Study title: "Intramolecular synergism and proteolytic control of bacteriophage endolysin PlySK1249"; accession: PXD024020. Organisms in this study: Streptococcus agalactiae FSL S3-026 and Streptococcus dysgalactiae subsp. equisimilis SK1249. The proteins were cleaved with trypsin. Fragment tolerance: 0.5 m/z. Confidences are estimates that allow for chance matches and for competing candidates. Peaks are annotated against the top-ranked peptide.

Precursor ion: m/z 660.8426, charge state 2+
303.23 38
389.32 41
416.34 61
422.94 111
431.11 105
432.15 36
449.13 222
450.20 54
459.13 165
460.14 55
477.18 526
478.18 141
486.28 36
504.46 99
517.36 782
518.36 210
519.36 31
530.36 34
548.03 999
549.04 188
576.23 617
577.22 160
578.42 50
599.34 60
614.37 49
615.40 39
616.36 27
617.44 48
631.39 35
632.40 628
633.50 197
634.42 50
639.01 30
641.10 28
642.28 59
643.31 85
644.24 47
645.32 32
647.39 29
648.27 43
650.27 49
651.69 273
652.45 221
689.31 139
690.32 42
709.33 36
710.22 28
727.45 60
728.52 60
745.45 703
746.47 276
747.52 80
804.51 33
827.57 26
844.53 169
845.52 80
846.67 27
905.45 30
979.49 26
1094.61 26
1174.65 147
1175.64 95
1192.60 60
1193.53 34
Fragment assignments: 303.23 (y2); 416.34 (y3); 517.36 (y4); 632.40 (y5); 745.45 (y6); 844.53 (y7); 422.94 (y7++); 504.46 (y8++); 1094.61 (y9); 548.03 (y9++); 477.18 (b4); 576.23 (b5); 689.31 (b6); 905.45 (b8); 1174.65 (b10); 614.37 (y5-H2O); 727.45 (y6-H2O); 728.52 (y6-NH3); 827.57 (y7-NH3); 1192.60 (y10-NH3); 459.13 (b4-H2O); 449.13 (a4); 651.69 (precursor-H2O++); 478.18 (b4 13C); 518.36 (y4 13C); 577.22 (b5 13C); 633.50 (y5 13C); 690.32 (b6 13C); 746.47 (y6 13C); 845.52 (y7 13C); 1175.64 (b10 13C); 1193.53 (y10-NH3 13C)
Plausible peptides:
- (-17.03)-QDSYVLDTLRK | secure, 99%
PTMs: cyclisation to pyroglutamate on the N-terminus; Formula: C58H93N15O20; Calculated monoisotopic mass: 1319.6721 Da; Matched intensity: 81%; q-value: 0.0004; Order not shown by the fragments: Q1-D2